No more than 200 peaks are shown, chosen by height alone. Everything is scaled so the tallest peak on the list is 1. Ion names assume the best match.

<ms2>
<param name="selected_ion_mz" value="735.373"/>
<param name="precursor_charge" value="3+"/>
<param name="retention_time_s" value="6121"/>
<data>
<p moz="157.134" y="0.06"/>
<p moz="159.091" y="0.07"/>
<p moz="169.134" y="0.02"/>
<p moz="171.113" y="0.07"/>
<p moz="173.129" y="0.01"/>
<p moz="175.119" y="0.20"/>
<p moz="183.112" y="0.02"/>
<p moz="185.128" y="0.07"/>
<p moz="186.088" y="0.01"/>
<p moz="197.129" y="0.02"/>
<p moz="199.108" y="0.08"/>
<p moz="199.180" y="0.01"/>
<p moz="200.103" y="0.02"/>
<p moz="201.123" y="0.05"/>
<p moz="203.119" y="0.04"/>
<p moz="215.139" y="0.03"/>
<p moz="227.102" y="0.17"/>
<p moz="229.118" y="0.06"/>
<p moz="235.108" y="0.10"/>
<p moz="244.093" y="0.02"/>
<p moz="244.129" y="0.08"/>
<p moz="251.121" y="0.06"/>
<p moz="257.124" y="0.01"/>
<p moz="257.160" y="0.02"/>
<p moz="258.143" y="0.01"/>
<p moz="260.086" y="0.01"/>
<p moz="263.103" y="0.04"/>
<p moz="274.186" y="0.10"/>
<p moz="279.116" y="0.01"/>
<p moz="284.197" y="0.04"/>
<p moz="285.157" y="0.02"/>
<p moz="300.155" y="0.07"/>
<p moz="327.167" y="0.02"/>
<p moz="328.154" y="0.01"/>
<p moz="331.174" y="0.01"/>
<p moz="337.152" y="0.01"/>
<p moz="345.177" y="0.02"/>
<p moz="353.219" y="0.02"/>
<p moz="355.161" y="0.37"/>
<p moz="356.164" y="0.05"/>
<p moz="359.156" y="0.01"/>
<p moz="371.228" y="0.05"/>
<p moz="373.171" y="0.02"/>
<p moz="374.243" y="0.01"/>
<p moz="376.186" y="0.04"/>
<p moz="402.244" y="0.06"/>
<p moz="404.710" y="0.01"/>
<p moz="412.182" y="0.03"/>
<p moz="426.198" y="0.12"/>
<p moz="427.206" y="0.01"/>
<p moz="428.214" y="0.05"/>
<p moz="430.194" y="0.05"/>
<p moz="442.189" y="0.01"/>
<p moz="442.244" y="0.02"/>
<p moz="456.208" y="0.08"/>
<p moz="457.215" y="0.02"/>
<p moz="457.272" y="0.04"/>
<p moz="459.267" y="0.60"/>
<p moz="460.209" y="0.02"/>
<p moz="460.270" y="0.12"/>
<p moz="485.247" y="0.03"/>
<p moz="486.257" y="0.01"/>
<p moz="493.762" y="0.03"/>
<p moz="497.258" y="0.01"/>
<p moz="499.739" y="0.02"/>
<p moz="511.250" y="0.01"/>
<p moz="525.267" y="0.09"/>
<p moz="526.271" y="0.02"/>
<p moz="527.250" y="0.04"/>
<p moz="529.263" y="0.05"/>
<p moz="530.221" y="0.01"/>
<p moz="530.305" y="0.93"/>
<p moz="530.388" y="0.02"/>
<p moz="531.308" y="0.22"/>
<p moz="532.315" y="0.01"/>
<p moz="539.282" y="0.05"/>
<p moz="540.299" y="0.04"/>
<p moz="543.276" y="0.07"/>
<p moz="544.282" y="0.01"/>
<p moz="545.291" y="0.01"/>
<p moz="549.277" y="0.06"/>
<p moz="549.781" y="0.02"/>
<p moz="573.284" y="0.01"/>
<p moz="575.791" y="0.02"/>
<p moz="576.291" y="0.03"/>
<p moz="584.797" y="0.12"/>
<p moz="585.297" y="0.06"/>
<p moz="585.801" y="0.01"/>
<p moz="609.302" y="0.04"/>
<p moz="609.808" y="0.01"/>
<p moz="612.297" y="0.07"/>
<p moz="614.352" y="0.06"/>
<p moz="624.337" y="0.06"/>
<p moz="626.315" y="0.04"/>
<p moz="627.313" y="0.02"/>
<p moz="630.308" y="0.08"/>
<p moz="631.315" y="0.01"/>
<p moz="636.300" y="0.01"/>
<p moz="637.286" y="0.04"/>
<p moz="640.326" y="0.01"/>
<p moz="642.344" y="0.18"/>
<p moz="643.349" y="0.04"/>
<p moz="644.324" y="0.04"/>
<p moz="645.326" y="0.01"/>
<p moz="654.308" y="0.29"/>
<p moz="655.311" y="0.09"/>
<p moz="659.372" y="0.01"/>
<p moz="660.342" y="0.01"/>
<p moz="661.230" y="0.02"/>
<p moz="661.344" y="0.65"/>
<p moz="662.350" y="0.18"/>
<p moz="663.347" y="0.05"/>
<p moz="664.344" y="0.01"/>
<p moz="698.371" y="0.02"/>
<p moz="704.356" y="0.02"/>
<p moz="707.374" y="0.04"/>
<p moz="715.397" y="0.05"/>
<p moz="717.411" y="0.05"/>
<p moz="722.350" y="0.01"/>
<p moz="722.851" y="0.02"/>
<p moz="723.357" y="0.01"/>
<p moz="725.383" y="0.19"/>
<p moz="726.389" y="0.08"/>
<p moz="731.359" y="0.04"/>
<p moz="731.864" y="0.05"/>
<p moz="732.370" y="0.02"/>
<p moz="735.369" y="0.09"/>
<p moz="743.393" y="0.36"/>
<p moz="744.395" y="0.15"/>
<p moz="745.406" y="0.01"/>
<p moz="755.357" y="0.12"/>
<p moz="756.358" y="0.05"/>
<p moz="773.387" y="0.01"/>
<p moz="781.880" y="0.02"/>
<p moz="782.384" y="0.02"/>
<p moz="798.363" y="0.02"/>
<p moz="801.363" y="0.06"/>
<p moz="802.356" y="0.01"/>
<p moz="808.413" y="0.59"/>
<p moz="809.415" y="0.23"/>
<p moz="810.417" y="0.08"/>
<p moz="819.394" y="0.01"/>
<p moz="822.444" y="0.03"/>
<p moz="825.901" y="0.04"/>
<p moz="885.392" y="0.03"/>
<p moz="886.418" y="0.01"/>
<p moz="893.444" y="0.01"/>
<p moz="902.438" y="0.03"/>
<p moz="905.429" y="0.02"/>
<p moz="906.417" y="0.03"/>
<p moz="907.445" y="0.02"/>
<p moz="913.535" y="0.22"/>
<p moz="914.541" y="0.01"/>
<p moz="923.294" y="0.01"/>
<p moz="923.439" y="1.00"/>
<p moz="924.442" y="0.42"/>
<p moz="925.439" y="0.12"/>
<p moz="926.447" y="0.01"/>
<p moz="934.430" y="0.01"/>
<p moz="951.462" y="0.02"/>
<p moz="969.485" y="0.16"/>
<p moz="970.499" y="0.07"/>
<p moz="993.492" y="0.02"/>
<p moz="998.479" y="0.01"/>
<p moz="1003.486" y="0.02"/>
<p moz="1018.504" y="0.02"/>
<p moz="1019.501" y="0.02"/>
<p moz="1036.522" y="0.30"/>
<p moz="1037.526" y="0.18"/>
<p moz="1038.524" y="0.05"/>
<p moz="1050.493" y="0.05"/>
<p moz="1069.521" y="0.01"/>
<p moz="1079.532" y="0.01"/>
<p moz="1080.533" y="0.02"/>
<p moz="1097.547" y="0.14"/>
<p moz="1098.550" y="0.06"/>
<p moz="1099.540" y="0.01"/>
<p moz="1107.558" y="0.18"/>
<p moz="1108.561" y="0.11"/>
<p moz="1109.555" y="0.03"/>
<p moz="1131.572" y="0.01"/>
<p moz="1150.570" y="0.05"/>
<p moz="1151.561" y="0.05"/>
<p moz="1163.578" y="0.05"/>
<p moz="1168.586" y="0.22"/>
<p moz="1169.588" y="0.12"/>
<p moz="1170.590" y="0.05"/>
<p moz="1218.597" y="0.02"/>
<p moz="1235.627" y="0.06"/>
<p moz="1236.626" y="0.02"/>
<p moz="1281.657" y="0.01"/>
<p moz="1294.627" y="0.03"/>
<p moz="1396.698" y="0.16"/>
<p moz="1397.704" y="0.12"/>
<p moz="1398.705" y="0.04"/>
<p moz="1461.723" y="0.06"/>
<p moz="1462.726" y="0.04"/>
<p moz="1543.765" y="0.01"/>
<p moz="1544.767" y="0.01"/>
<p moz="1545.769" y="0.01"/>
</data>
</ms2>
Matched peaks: 157.134 [int. AL-CO] | 171.113 [b2] | 173.129 [int. LS-CO] | 175.119 [y1] | 183.112 [int. LS-H2O] | 185.128 [int. AL] | 186.088 [int. GQ] | 199.108 [int. TP] | 200.103 [int. QA] | 201.123 [int. LS] | 227.102 [int. PE] | 229.118 [int. LD] | 235.108 [int. DF-CO] | 251.121 [int. FM-CO] | 257.124 [int. AGQ] | 257.160 [y2-NH3] | 258.143 [int. GLS] | 260.086 [int. SGD] | 263.103 [int. DF] | 274.186 [y2] | 279.116 [int. FM] | 284.197 [b3] | 285.157 [int. GQV] | 300.155 [int. ALD] | 331.174 [y6(2+)] | 337.152 [int. PEQ-H2O] | 353.219 [b4-H2O] | 355.161 [int. PEQ] | 356.164 [int. PEQ+i] | 359.156 [int. SGDV] | 371.228 [b4] | 373.171 [int. LSGD] | 376.186 [int. LDF] | 402.244 [y3] | 404.710 [y7(2+)] | 426.198 [int. PEQA] | 428.214 [int. QALD] | 442.244 [y4-NH3] | 456.208 [int. TPEQ] | 457.215 [int. TPEQ+i] | 459.267 [y4] | 460.270 [y4+i] | 525.267 [b6-H2O] | 526.271 [b6-H2O+i] | 530.305 [y5] | 531.308 [y5+i] | 532.315 [y5+2i] | 539.282 [int. PEQAL] | 543.276 [b6] | 544.282 [b6+i] | 609.302 [y11-H2O(2+)] | 609.808 [y11-H2O(2+)+i] | 614.352 [a7] | 624.337 [b7-H2O] | 642.344 [b7] | 643.349 [b7+i] | 644.324 [y6-NH3] | 645.326 [y6-NH3+i] | 654.308 [int. PEQALD] | 655.311 [int. PEQALD+i] | 661.344 [y6] | 662.350 [y6+i] | 663.347 [y6+2i] | 664.344 [y6+3i] | 715.397 [a8] | 722.350 [y13-H2O(2+)] | 722.851 [y13-NH3(2+)] | 723.357 [y13-NH3(2+)+i] | 725.383 [b8-H2O] | 726.389 [b8-H2O+i] | 731.359 [y13(2+)] | 731.864 [y13(2+)+i] | 732.370 [y13(2+)+2i] | 735.369 [precursor(3+)] | 743.393 [b8] | 744.395 [b8+i] | 781.880 [y14(2+)] | 782.384 [y14(2+)+i] | 808.413 [y7] | 809.415 [y7+i] | 810.417 [y7+2i] | 905.429 [y8-H2O] | 906.417 [y8-NH3] | 923.439 [y8] | 924.442 [y8+i] | 925.439 [y8+2i] | 926.447 [y8+3i] | 969.485 [b10] | 1018.504 [y9-H2O] | 1019.501 [y9-NH3] | 1036.522 [y9] | 1037.526 [y9+i] | 1038.524 [y9+2i] | 1079.532 [b11-H2O] | 1080.533 [b11-H2O+i] | 1097.547 [b11] | 1098.550 [b11+i] | 1107.558 [y10] | 1108.561 [y10+i] | 1109.555 [y10+2i] | 1150.570 [b12-H2O] | 1151.561 [b12-NH3] | 1168.586 [b12] | 1169.588 [b12+i] | 1170.590 [b12+2i] | 1218.597 [y11-NH3] | 1235.627 [y11] | 1236.626 [y11+i] | 1281.657 [b13] | 1396.698 [b14] | 1397.704 [b14+i] | 1398.705 [b14+2i] | 1461.723 [y13] | 1462.726 [y13+i] | 1543.765 [b15] | 1544.767 [b15+i] | 1545.769 [b15+2i]
Interpretation: LGLSGDVTPEQALDFMAGQVR (prob. 99%)
Monoisotopic mass: 2203.0943 Da; Matched intensity: 82%; Bonds covered: 17 of 20; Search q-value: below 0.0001; Protein: Mammalian cell entry related domain protein (Pden_2692, A1B5I5); Protein's organism: Paracoccus denitrificans

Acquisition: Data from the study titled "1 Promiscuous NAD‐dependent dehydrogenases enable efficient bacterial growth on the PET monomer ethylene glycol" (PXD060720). In terms of species, the sample is from Paracoccus denitrificans SD1. The sample: material: cells. Digest: trypsin. Spectra from Orbitrap Exploris 480, fragmentation method HCD.